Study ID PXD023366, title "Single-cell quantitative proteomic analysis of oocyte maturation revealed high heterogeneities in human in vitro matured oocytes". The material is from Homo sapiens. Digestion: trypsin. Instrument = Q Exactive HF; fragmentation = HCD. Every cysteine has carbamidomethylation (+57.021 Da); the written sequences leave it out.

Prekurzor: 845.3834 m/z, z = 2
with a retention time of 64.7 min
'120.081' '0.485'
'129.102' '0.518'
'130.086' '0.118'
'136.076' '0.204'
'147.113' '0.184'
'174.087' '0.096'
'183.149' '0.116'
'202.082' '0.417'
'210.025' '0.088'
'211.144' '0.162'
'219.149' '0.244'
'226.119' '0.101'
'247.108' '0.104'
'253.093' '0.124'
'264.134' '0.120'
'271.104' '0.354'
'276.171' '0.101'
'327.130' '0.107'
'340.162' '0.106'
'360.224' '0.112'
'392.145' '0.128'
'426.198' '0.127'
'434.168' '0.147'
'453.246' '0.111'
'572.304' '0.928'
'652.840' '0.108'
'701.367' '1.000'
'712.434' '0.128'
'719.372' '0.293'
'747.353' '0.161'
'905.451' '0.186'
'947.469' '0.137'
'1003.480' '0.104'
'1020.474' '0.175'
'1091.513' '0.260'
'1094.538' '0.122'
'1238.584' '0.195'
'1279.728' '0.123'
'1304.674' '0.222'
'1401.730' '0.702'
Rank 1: NSSYFADWFPDNVK
Confidence: confident, 99%
Mods: none
Formula: C79H104N18O24
Monoisotopic mass: 1688.7471 Da
Precursor error: +3.1 ppm
Bond coverage: 9 of 13
Residues the ladder does not order: N1-S2, S3-Y4, P10-D11, N12-V13
Ions assigned:
147.113,y1 +K
360.224,y3 +NV
572.304,y5 +PD
719.372,y6 +F
905.451,y7 +W
1020.474,y8 +D
1091.513,y9 +A
1238.584,y10 +F
202.082,b2 +NS
129.102,y1-H2O
130.086,y1-NH3
701.367,y6-H2O
271.104,b3-H2O
434.168,b4-H2O
174.087,a2
327.130,internal PDN
426.198,internal PDNV
120.081,immonium F
136.076,immonium Y